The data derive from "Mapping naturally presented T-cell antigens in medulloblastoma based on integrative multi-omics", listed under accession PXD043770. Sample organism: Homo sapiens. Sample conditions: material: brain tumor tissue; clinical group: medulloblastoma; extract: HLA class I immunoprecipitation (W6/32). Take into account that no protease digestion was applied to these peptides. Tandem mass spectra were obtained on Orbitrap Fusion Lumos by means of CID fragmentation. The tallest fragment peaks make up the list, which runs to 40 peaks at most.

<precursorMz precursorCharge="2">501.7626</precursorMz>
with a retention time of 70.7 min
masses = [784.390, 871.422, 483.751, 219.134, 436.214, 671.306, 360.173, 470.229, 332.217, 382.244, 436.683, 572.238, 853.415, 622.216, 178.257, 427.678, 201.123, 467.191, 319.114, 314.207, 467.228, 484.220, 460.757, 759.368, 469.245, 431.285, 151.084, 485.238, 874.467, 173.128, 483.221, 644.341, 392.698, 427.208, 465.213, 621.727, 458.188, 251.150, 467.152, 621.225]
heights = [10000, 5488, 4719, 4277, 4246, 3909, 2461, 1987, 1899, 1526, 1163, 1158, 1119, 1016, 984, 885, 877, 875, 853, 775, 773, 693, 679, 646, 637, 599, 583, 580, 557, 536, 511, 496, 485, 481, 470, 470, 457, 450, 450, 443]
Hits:
1. M[Oxidation]PEPTVLSL	0.98
Elemental formula: C44H75N9O15S
Theoretical neutral mass: 1001.5103 Da
Bond coverage: 4 of 8
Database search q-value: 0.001
Protein match: Mitochondrial import receptor subunit TOM7 homolog (TOMM7, Q9P0U1)
Location: 44-52
Taxon: Homo sapiens
Neutral mass: 1001.511 Da
Order not fixed by the main ion series: M1-T5
Peak labels: 784.390 -> b7, 871.422 -> b8, 219.134 -> y2, 671.306 -> b6, 332.217 -> y3, 572.238 -> b5, 853.415 -> b8-H2O, 201.123 -> y2-H2O, 314.207 -> y3-H2O, 431.285 -> y4
Probably co-isolated: M[Oxidation]PDFDLHL, 2+, precursor 502.23. Ions: 382.244 -> y3, 622.216 -> b5, 644.341 -> y5, 759.368 -> y6